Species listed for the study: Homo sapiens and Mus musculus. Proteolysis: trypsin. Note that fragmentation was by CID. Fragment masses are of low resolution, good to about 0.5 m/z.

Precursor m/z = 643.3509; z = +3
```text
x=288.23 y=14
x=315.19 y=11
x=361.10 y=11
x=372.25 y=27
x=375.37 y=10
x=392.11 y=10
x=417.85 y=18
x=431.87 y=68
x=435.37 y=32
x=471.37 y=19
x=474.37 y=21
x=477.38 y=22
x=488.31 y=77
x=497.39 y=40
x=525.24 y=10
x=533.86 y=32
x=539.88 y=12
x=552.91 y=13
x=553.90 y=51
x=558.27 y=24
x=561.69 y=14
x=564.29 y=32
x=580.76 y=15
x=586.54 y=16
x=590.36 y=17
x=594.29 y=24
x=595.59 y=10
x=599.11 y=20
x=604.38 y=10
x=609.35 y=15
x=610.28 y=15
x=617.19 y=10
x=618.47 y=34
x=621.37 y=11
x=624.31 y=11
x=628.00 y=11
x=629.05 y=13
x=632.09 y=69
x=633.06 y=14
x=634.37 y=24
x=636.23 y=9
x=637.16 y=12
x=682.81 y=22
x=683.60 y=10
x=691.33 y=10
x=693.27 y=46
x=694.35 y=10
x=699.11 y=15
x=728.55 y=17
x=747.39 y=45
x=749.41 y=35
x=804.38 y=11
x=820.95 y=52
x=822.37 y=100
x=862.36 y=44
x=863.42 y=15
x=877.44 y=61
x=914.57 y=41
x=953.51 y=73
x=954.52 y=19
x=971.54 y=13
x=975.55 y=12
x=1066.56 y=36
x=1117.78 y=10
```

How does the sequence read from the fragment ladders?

Neutral mass 1927.031 Da (precursor m/z 643.3509, 3+).

For the y series, read from the C-terminus and start from water plus a proton (19.018):
y2 288.23: +269.21 = a gap that could be L/I + R
y3 435.37: +147.14 = F
y4 564.29: +128.92 = E
y5 693.27: +128.98 = E
y6 822.37: +129.10 = E
y7 953.51: +131.14 = M
y8 1066.56: +113.05 = L/I
Going from the last y ion to the whole peptide (MH+): 861.48 = a stretch of undetermined residues

Here is the b series, read from the N-terminus and starting from a proton (1.007):
b2 471.37: +470.36 = a gap that could be K(+229.16) + L/I
b3 586.54: +115.17 = D
b4 749.41: +162.87 = Y
b5 862.36: +112.95 = L/I
b6 975.55: +113.19 = L/I

Sequence with mass gaps: <gap 470.36>DYLLMEEEF<gap 269.21>. I and L are not distinguished.

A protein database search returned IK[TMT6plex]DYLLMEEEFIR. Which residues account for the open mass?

- IK[TMT6plex]: calculated 470.342, observed 470.36
- IR: calculated 269.185, observed 269.21
The peptide's calculated mass is 1927.033 Da.

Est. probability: 0.99
Explained peaks:
822.37,y6
488.31,b6 2+
953.51,y7
431.87,b5 2+
877.44,b12 2+
820.95,b11 2+
553.90,b7 2+
693.27,y5
747.39,b10 2+
862.36,b5
1066.56,y8
749.41,b4
618.47,b8 2+
435.37,y3
564.29,y4
533.86,y8 2+
558.27,a3
477.38,y7 2+
682.81,b9 2+
471.37,b2
954.52,y7 isotope
590.36,y9 2+
586.54,b3
863.42,b5 isotope
609.35,b8-H2O 2+
288.23,y2
975.55,b6
375.37,b4 2+
694.35,y5 isotope